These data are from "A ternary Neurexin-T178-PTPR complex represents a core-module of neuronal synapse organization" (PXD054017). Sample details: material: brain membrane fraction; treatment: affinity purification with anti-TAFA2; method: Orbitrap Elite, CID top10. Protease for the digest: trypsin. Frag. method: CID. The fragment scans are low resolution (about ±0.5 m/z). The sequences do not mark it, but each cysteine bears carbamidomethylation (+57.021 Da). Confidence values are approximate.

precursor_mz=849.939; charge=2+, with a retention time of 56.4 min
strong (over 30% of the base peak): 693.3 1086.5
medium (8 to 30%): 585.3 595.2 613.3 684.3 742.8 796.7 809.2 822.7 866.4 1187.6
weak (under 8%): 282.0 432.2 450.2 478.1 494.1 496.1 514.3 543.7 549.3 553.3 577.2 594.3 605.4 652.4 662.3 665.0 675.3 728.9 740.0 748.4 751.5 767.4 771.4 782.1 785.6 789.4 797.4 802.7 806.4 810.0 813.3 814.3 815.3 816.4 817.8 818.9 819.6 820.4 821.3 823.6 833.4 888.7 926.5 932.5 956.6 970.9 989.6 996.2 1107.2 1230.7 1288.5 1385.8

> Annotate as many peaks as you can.
605.4  y5
833.4  y7 +PM
932.5  y8 +V
1086.5  y10 +PG
543.7  y10 2+
1187.6  y11 +T
594.3  y11 2+
1385.8  y13 +PT
693.3  y13 2+
742.8  y14 2+ +V
613.3  b6
767.4  b8 +PG
866.4  b9 +V
815.3  y7-H2O
816.4  y7-NH3
684.3  y13-H2O 2+
595.2  b6-H2O
585.3  a6

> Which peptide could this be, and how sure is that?
VDVPTTPGVPMTSLER
Posterior probability: 99%

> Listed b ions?
b6, b8 and b9.

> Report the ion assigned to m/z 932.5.
m/z 932.5 is assigned as y8, that is, the last 8 residues (VPMTSLER), charge 1+.

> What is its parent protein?
Semaphorin-6D (Sema6d, Q76KF0, Mus musculus), residues 945 to 960; it is shared, with other genes numbering 2.

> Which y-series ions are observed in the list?
y5, y7, y8, y10, y11, y13 and y14.